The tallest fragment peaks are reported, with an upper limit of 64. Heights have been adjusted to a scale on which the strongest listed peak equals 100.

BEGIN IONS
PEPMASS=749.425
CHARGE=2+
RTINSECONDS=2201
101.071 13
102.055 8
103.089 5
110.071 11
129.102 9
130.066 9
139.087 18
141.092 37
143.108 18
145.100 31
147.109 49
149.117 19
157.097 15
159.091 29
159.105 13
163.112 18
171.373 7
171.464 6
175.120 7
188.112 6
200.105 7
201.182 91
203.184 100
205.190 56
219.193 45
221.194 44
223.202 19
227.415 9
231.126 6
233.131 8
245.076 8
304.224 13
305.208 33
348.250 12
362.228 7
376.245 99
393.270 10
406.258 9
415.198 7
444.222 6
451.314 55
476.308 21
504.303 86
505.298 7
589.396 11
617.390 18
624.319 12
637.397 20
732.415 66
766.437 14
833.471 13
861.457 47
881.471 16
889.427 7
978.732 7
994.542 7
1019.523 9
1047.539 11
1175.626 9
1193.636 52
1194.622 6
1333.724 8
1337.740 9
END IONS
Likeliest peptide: [iTRAQ8plex]-AQLDEWK[iTRAQ8plex]
Est. probability: 99%
PTMs: an iTRAQ 8-plex tag on the N-terminus and an iTRAQ 8-plex tag on K7 | Protein: RRM domain-containing protein (A0A8C2R220) | Position in protein: 167-173 | Protein's organism: Capra hircus | Precursor neutral mass: 1496.835 Da | Order not fixed by the main ion series: none
Assignments:
imm(Q): 101.071
imm(E): 102.055
imm(W): 159.091
cleaved tag: 305.208
a(1): 348.250
b(1): 376.245
y(1): 451.314
a(2): 476.308
b(2): 504.303
a(3): 589.396
b(3): 617.390
y(2): 637.397
b(4): 732.415
y(3): 766.437
b(5): 861.457
y(4): 881.471
y(5): 994.542
b(6): 1047.539

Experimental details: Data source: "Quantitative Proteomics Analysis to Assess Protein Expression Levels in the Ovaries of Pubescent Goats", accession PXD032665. organism=Capra hircus. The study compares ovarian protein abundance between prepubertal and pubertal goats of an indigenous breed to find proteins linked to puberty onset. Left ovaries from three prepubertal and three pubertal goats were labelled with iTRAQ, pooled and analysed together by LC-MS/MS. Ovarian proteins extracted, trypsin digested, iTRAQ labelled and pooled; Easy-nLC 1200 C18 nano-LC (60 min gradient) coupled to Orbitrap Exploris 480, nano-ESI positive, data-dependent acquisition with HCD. The sample: strain: Anhui white goat; material: ovary; itraq mix: prepubertal and pubertal ovaries. Enzyme: trypsin.